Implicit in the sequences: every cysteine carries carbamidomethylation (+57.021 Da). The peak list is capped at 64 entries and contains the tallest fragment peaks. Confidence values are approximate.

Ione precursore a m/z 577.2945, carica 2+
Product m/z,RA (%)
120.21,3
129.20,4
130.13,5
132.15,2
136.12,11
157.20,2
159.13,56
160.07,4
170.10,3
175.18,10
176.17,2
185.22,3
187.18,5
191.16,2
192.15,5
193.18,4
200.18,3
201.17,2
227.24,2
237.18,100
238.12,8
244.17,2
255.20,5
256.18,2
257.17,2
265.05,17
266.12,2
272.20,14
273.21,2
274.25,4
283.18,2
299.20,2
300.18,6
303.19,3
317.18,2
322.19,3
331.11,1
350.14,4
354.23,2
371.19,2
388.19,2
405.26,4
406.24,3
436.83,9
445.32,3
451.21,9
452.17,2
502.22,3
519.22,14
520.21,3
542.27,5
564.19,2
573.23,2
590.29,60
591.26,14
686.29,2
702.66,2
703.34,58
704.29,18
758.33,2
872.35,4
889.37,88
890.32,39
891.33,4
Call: TYWLANMVR
Estimated confidence: 99%
PTMs: none
Elemental formula: C53H80N14O13S
Precursor mass error: -0.5 ppm
Species: Drosophila melanogaster
Neutral mass: 1152.574 Da
What each peak is: 136.12 [imm Y] | 159.13 [imm W] | 175.18 [y1] | 237.18 [a2] | 257.17 [y2-NH3] | 265.05 [b2] | 274.25 [y2] | 388.19 [y3-NH3] | 405.26 [y3] | 445.32 [y7++] | 451.21 [b3] | 452.17 [b3 isotope] | 502.22 [y4-NH3] | 519.22 [y4] | 520.21 [y4 isotope] | 564.19 [b4] | 573.23 [y5-NH3] | 590.29 [y5] | 591.26 [y5 isotope] | 703.34 [y6] | 704.29 [y6 isotope] | 872.35 [y7-NH3] | 889.37 [y7] | 890.32 [y7 isotope]

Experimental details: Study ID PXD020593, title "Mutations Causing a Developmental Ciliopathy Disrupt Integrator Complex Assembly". Species listed for the study: Drosophila melanogaster and Homo sapiens. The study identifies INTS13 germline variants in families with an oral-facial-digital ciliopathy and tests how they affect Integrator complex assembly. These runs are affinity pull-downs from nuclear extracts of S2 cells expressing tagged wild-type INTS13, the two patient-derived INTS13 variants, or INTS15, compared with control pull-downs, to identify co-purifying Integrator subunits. The sample: strain: S2. Cleaved with trypsin. Instrument = Orbitrap Fusion. MS2 resolution: low (0.5 m/z tolerance).